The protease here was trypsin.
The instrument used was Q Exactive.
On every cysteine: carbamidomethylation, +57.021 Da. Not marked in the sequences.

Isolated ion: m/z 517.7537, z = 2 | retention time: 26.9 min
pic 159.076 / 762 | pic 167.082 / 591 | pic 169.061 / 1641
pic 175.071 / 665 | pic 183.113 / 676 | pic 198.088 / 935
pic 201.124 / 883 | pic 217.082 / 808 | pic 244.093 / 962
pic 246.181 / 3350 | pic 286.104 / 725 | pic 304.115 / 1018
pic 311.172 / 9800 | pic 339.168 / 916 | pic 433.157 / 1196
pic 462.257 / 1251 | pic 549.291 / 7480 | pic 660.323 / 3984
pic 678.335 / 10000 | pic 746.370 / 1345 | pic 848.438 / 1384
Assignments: [(159.076, "a2"), (169.061, "b2-H2O"), (175.071, "SS internal"), (217.082, "ES internal"), (244.093, "b3"), (246.181, "y2"), (286.104, "ESS-H2O internal"), (304.115, "ESS internal"), (339.168, "b4-H2O"), (433.157, "ESSE internal"), (462.257, "y4"), (549.291, "y5"), (660.323, "y6-H2O"), (678.335, "y6"), (848.438, "y8")]
Ranking: {"EGGIESSEVK": "almost certain"}
Cleavages seen: 6 of 9 | Residues the ladder does not order: E1-G2, S7-E8, V9-K10